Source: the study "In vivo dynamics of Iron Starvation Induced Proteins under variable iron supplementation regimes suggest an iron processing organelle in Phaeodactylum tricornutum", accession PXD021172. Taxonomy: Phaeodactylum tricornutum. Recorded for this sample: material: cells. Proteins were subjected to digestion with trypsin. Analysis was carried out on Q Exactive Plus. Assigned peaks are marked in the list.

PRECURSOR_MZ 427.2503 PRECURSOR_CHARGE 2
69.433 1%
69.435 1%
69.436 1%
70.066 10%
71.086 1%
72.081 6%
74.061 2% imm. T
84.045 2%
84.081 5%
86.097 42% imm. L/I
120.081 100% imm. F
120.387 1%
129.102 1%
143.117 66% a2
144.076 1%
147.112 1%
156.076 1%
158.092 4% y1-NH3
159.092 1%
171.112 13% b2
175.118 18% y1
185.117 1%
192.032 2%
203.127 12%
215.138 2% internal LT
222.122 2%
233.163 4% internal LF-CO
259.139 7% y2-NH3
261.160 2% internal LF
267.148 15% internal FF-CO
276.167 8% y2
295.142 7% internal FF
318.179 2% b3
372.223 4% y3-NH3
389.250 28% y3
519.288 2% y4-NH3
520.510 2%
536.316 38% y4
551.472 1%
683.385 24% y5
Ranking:
1. GLFFLTR (99%)
Matched intensity: 88%
Bond coverage: 5 of 6
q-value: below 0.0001
From protein: Uncharacterized protein (PHATR_10306, B5Y4G0)
Residues: 121-127
Species: Phaeodactylum tricornutum
Observed mass: 852.486 Da